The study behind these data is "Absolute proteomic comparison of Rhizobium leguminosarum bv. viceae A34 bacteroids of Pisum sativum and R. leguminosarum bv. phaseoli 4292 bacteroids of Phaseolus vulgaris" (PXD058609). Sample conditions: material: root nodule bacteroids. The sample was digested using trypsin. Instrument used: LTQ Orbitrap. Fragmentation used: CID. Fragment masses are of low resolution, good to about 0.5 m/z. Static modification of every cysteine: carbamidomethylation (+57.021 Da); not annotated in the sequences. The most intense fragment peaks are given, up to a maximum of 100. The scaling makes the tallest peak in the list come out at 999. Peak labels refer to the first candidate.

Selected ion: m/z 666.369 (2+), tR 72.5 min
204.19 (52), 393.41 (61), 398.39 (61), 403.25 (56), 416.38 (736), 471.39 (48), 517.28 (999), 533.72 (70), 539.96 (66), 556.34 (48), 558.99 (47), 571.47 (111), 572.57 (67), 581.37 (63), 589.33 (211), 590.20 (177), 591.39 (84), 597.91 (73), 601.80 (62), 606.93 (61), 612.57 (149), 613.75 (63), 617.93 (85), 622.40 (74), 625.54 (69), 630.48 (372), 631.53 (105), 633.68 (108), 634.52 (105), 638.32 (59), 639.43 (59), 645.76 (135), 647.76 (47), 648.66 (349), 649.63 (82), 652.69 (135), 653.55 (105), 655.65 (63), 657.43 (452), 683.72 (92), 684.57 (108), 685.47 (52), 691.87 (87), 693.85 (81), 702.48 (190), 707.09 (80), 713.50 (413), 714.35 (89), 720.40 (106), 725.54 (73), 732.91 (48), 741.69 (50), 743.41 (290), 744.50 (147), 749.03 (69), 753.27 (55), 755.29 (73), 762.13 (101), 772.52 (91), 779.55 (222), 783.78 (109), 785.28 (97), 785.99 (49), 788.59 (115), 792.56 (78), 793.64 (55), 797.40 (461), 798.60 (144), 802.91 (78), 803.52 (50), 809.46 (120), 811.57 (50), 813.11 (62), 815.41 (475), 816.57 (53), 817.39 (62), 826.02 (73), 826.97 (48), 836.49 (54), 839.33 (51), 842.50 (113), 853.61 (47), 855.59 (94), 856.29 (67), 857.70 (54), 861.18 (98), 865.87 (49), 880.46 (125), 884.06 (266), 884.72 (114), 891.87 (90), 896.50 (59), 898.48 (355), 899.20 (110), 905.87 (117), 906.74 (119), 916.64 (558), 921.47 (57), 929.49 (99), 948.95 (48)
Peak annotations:
y2 +GK	204.19
y4 +PD	416.38
y5 +T	517.28
y6 +L	630.48
y7 +L	743.41
y8 +V	842.50
y9 +S	929.49
b4	403.25
b6 +SV	589.33
b7 +L	702.48
b8 +L	815.41
b9 +T	916.64
y7-H2O	725.54
b6-H2O	571.47
b7-H2O	684.57
b9-H2O	898.48
precursor-H2O(2+)	657.43
y6 iso1	631.53
b7-H2O iso1	685.47
y7 iso1	744.50
b8 iso1	816.57
Ranking:
1. GLMTSVLLTPDGK | 0.99
Modified residues: none
Formula: C58H102N14O19S
Calculated mass: 1330.7166 Da
Explained intensity: 42%
Residues the ladder does not order: G1-T4, P10-D11, G12-K13